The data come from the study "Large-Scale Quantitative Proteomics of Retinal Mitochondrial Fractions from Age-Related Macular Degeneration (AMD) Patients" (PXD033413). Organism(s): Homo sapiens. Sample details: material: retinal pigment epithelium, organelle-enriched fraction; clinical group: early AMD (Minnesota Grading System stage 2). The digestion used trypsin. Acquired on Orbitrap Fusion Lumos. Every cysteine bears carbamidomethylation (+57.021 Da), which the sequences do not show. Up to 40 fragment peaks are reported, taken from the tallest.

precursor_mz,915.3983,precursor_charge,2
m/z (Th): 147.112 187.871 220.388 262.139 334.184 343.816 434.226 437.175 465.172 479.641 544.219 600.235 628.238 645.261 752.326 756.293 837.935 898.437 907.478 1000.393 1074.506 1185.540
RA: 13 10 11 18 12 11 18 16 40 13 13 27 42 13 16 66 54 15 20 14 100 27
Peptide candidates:
#1 PDDHYQPGEGTQATADK (90%)
Mods: none
Molecular formula: C76H112N22O31
Organism: Homo sapiens
Stretches of unproven order: P1-H4, P7-A13, T14-A15
Peak annotations: 147.11 (y1), 262.14 (y2), 434.23 (y4), 437.18 (a4), 465.17 (b4), 544.22 (int DHYQ), 628.24 (b5), 756.29 (b6), 1074.51 (y11), 1185.54 (y12-NH3)